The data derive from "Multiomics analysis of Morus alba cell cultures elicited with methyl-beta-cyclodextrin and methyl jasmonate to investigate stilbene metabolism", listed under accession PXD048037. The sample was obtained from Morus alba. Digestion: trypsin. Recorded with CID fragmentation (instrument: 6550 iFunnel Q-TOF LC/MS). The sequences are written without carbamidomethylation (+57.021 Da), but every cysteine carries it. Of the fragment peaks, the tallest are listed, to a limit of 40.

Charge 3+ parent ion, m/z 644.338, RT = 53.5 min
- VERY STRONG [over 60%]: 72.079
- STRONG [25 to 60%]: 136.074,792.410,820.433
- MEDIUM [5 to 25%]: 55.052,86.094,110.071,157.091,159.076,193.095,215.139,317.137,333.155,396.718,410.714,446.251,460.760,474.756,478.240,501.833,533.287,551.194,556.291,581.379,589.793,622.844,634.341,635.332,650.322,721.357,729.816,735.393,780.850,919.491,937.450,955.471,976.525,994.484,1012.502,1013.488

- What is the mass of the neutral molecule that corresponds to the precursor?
  Mass (neutral) 1929.992 Da, computed as (m/z − 1.00728) × 3.

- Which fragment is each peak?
  72.08: Imm-V
86.09: Imm-L/I
110.07: Imm-H
136.07: Imm-Y
159.08: internal-GT
215.14: a2
410.71: b8++
478.24: y9++
533.29: y5
556.29: y11++
589.79: b12-H2O++
634.34: y6
650.32: b6
721.36: b7
735.39: y7
792.41: y8
820.43: b8
919.49: b9
937.45: y9-H2O
955.47: y9
976.53: b10
994.48: y10-H2O
1012.50: y10

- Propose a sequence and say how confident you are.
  {"ELNHGVAVVGYGTTLDGTK": "99%"}